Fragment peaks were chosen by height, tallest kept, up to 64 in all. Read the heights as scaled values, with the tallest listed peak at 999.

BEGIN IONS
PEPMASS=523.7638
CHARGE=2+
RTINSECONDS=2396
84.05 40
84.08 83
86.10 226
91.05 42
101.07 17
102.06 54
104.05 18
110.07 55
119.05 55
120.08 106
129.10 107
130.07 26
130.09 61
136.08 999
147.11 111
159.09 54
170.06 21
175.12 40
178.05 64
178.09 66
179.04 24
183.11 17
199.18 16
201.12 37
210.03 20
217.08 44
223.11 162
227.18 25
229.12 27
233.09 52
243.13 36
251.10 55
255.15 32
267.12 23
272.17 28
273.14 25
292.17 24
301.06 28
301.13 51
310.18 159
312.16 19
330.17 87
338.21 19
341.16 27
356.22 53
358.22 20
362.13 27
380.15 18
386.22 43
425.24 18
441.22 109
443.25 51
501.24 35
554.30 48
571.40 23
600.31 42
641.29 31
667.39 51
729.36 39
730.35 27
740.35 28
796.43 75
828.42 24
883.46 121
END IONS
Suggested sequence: YSELLMYK (high)
Modified residues: none
Formula: C49H75N9O14S
Calculated monoisotopic mass: 1045.5154 Da
Backbone bonds with an ion: 7 of 7
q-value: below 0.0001
Protein match: Isotrichodermin C-15 hydroxylase (FUG_LOCUS133083, A0A2H3GWR9)
Position in protein: 144-151
Residues whose order the peaks leave open: none
Peak assignments:
ion	m/z
imm E-H2O	84.05
imm K-NH3	84.08
imm L/I	86.10
imm E	102.06
imm M	104.05
y1-H2O	129.10
y1-NH3	130.09
imm Y	136.08
y1	147.11
internal-LL-CO	199.18
internal-SE	217.08
a2	223.11
internal-LL	227.18
b2-H2O	233.09
internal-EL	243.13
b2	251.10
y2-H2O	292.17
y2	310.18
internal-SEL-H2O	312.16
internal-SEL	330.17
internal-ELL-H2O	338.21
internal-ELL	356.22
internal-LLM	358.22
b3-H2O	362.13
b3	380.15
y3	441.22
internal-SELL	443.25
y4	554.30
y5	667.39
y6	796.43
y7	883.46

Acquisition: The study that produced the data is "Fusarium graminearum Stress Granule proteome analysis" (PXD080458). The sample originates from Fusarium graminearum. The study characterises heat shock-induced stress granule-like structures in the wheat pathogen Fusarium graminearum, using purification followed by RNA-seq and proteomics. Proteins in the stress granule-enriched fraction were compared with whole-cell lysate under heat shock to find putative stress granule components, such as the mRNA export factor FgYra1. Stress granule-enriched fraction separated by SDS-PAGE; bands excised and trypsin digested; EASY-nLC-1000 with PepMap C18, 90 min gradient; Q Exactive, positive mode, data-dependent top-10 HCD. For digestion, trypsin was used. Which instrument? Q Exactive.